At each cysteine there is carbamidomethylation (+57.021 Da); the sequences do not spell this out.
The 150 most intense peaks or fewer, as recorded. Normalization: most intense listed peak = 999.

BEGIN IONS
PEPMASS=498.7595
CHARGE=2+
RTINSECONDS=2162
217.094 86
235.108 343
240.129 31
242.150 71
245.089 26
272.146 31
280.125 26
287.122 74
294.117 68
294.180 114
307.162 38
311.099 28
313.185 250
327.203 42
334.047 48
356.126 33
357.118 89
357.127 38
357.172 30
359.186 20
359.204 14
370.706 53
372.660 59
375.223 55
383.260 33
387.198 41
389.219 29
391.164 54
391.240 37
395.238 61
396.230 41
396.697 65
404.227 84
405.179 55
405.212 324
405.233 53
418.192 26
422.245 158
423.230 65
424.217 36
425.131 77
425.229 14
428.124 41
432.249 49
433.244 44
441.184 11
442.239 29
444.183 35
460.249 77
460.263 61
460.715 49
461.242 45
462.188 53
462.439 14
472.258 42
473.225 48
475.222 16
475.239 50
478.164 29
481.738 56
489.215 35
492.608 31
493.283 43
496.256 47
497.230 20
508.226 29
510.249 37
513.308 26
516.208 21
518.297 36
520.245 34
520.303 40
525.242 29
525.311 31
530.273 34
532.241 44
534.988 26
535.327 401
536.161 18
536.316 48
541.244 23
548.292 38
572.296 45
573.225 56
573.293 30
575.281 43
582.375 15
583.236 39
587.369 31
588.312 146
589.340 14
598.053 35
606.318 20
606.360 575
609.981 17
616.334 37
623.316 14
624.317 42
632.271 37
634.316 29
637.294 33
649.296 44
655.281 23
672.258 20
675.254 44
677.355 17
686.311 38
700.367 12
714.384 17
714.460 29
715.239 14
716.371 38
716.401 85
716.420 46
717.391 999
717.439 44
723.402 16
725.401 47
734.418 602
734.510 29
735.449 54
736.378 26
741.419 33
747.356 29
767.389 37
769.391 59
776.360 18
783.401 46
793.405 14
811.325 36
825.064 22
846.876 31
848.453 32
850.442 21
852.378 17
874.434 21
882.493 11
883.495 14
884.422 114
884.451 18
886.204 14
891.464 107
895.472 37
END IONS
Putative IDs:
1. DFQALQFK 99%
PTMs: none
Elemental formula: C47H69N11O13
Monoisotopic mass: 995.5076 Da
Mass error: -3.2 ppm
Matched intensity: 47%
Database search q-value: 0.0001
Protein: Acyl-CoA dehydrogenase, short-chain specific (CCNA_01412, A0A0H3C6G8)
Precursor neutral mass: 995.504 Da
Identified fragments: 294.180 (y2) | 422.245 (y3) | 535.327 (y4) | 606.360 (y5) | 734.418 (y6) | 391.164 (b3) | 575.281 (b5) | 404.227 (y3-H2O) | 405.212 (y3-NH3) | 518.297 (y4-NH3) | 589.340 (y5-NH3) | 717.391 (y6-NH3) | 359.204 (y6-NH3 2+) | 245.089 (b2-H2O) | 444.183 (b4-H2O) | 686.311 (b6-NH3) | 235.108 (a2) | 242.150 (internal LQ) | 313.185 (internal QAL) | 389.219 (internal LQF)

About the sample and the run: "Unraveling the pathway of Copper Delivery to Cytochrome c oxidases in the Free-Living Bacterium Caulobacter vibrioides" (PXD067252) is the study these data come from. Organism(s): Caulobacter vibrioides NA1000. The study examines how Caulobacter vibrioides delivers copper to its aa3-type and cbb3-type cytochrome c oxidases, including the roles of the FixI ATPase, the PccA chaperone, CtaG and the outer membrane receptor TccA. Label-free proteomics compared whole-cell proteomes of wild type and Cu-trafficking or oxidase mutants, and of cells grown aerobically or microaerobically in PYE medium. The sample: strain: NA1000; material: whole cells. Digestion: trypsin. Acquisition instrument: timsTOF Pro.